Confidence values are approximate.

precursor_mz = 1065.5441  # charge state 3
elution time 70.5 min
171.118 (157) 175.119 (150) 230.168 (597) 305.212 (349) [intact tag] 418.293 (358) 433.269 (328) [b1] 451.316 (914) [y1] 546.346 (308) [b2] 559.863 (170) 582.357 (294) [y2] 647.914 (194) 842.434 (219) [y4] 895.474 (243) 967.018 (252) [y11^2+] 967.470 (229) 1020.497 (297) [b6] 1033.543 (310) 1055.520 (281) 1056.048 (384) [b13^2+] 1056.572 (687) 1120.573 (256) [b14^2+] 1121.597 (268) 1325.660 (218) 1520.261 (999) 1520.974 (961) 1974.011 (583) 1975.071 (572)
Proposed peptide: (tmtpro)-QITEEDLEGK(tmtpro)TEEEIEMMK(tmtpro)
How sure: high
PTMs: a TMTpro tag on the N-terminus, a TMTpro tag on K10 and a TMTpro tag on K19
Monoisotopic mass: 3193.6556 Da
Precursor error: -14.1 ppm
Intensity explained: 34%
Bond coverage: 9 of 18
Measured neutral mass: 3193.610 Da
Stretches of unproven order: T3-D6, L7-E8, G9-E13, E16-M17

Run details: The study's record names Homo sapiens and Bos taurus. The protease here was trypsin. Measured on Orbitrap Ascend (HCD).